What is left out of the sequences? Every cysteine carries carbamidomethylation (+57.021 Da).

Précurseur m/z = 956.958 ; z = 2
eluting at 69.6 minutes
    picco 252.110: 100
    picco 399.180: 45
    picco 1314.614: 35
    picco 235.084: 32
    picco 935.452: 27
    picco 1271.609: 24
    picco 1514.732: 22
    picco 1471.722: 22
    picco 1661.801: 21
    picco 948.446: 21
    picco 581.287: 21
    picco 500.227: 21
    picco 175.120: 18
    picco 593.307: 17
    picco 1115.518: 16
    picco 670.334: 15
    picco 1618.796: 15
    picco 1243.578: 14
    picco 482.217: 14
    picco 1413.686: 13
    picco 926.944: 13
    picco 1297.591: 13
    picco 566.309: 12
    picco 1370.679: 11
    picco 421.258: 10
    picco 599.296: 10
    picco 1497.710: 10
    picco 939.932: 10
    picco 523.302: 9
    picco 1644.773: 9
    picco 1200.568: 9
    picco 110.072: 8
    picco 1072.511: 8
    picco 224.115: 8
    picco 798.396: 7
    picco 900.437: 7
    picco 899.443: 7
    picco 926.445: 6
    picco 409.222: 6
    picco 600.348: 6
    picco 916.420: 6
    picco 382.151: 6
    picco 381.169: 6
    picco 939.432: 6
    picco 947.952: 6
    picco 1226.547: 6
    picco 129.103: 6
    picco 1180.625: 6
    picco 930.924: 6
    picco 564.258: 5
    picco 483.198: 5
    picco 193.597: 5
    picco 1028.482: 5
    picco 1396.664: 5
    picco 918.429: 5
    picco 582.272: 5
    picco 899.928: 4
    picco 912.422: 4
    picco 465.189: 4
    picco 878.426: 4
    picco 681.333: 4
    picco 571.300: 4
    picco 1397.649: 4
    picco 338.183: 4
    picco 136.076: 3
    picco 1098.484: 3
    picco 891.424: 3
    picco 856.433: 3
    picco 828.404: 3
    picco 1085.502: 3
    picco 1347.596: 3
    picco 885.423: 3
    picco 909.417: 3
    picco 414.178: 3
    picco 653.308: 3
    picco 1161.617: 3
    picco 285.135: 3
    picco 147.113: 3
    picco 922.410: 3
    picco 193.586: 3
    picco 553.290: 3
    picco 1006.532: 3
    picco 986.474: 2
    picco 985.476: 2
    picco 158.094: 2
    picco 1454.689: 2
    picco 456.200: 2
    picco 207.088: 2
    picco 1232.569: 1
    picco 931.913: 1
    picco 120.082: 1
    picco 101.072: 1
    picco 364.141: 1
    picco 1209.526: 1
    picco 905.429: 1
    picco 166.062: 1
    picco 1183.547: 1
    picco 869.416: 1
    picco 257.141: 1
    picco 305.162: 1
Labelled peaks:
| m/z | ion |
|---|---|
| 101.07 | Q immonium |
| 110.07 | H immonium |
| 120.08 | F immonium |
| 136.08 | Y immonium |
| 158.09 | y1-NH3 |
| 175.12 | y1 |
| 224.12 | a2 |
| 235.08 | b2-NH3 |
| 252.11 | b2 |
| 257.14 | int. HF-CO |
| 285.14 | int. HF |
| 338.18 | y2 |
| 381.17 | b3-H2O |
| 382.15 | b3-NH3 |
| 399.18 | b3 |
| 409.22 | y3 |
| 482.22 | b4-H2O |
| 483.20 | b4-NH3 |
| 500.23 | b4 |
| 566.31 | y4 |
| 571.30 | a5 |
| 581.29 | b5-H2O |
| 582.27 | b5-NH3 |
| 599.30 | b5 |
| 653.31 | b6-NH3 |
| 670.33 | b6 |
| 681.33 | y5 |
| 798.40 | b7 |
| 828.40 | y6 |
| 885.42 | b8 |
| 891.42 | y15-NH3^2+ |
| 899.44 | y7 |
| 899.93 | y15^2+ |
| 900.44 | y15^2+ iso1 |
| 947.95 | parent-H2O^2+ |
| 948.45 | parent-NH3^2+ |
| 1028.48 | y8 |
| 1085.50 | b10 |
| 1098.48 | y9-NH3 |
| 1115.52 | y9 |
| 1226.55 | y10-NH3 |
| 1232.57 | b11 |
| 1243.58 | y10 |
| 1297.59 | y11-NH3 |
| 1314.61 | y11 |
| 1347.60 | b12 |
| 1396.66 | y12-NH3 |
| 1413.69 | y12 |
| 1497.71 | y13-NH3 |
| 1514.73 | y13 |
| 1644.77 | y14-NH3 |
| 1661.80 | y14 |
Proposed sequence: NHFTVAQSEAFDR[Deamidated]AYR
Reliability: 0.99
Calculated monoisotopic mass: 1911.8864 Da
Protein: Sulfotransferase 2B1 (SULT2B1, O00204)
Residues whose order the peaks leave open: none

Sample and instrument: Sampled organism(s): Homo sapiens. Recorded for this sample: material: saliva; clinical group: healthy. Proteolytic enzyme: trypsin. Fragmentation was done with HCD.